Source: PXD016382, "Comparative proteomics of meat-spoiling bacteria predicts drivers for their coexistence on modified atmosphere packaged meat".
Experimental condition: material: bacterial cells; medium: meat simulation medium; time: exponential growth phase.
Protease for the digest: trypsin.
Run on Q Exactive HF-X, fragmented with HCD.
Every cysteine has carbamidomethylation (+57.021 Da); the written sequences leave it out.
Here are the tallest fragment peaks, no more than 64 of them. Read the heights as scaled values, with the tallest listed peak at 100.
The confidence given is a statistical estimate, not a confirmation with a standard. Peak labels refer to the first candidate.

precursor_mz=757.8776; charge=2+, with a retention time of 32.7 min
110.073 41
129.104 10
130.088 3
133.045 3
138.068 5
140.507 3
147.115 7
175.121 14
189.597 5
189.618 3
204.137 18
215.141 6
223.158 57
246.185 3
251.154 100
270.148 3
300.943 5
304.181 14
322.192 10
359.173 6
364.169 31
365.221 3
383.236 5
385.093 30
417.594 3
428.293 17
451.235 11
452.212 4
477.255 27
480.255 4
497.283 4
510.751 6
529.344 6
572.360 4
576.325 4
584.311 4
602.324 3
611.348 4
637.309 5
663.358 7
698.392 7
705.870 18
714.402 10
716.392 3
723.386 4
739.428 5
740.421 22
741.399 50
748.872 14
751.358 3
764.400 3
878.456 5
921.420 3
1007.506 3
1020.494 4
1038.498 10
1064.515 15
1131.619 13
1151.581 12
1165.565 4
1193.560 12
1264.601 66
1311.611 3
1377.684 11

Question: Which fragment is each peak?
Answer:
y1: 147.115
y2: 204.137
y3: 364.169
y4: 477.255
y5: 576.325
y6: 663.358
y7: 764.400
y8: 878.456
y10: 1064.515
y11: 1193.560
y12: 1264.601
y13: 1377.684
b2: 251.154
b3: 322.192
b4: 451.235
b10: 1038.498
b11: 1151.581
b12: 1311.611
y1-H2O: 129.104
y1-NH3: 130.088
b3-H2O: 304.181
b9-H2O: 921.420
b10-H2O: 1020.494
b10-H2O 2+: 510.751
a2: 223.158
p-H2O 2+: 748.872
immonium H: 110.073
immonium C(cam): 133.045

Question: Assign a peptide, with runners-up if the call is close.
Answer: HLAEGENTSVLCGK
Confidence: almost certain, 99%

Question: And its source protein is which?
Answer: Beta-ketoacyl-[acyl-carrier-protein] synthase III (fabH, A0AAW9JUG5, Carnobacterium maltaromaticum), residues 43 to 56.

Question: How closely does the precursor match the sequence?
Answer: Error in ppm: +14.0 (calculated m/z 757.8670).

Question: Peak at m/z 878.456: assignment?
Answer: At m/z 878.456: y8, corresponding to the last 8 residues (NTSVLCGK), charge 1+.